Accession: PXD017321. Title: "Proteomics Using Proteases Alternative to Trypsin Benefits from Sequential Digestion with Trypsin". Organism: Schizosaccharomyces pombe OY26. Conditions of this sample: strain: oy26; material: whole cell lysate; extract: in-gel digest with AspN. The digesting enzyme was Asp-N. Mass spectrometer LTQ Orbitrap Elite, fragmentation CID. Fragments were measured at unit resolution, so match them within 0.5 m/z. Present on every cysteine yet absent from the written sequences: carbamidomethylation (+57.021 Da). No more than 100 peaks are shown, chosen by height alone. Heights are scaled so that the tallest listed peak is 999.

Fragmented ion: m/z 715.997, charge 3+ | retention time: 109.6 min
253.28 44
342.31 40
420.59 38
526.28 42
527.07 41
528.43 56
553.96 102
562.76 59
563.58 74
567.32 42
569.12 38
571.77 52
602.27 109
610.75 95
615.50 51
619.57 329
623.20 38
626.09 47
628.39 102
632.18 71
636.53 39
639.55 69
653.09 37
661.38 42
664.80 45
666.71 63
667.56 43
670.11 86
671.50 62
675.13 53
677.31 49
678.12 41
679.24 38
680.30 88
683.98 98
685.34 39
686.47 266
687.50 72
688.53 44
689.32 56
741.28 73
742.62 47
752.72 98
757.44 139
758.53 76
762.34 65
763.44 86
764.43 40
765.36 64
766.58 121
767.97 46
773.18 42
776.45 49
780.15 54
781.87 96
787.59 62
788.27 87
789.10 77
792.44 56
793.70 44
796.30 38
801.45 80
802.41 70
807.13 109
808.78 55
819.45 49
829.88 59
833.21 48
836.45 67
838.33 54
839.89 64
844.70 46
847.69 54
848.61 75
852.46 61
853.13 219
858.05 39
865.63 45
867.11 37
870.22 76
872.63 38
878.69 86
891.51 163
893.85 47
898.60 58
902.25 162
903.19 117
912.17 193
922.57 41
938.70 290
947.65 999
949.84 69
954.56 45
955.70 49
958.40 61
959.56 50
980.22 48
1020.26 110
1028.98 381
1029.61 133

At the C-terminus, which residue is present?
A, alanine.

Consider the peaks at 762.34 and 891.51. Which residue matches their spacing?
Observed difference: 129.17. Matching residue: glutamate (E). Residue mass: 129.04.

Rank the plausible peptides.
DLTHNPEFTSIEFYQAYA
How sure: 0.99
Alternatives: none in contention

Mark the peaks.
619.57 is b11-H2O(2+) | 628.39 is b11(2+) | 683.98 is b12-H2O(2+) | 757.44 is b13-H2O(2+) | 762.34 is y6 | 766.58 is b13(2+) | 891.51 is y7 | 912.17 is b15(2+) | 938.70 is b16-H2O(2+) | 947.65 is b16(2+) | 954.56 is b8 | 1028.98 is b17(2+)

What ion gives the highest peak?
m/z 947.65 represents b16(2+), namely the first 16 residues (DLTHNPEFTSIEFYQA), charge 2+.

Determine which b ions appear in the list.
b8, b11, b13, b15, b16 and b17.

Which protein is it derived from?
Lysine--tRNA ligase, cytoplasmic (krs1, Q9UUE6), residues 332 to 349.

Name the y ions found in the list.
y6 and y7.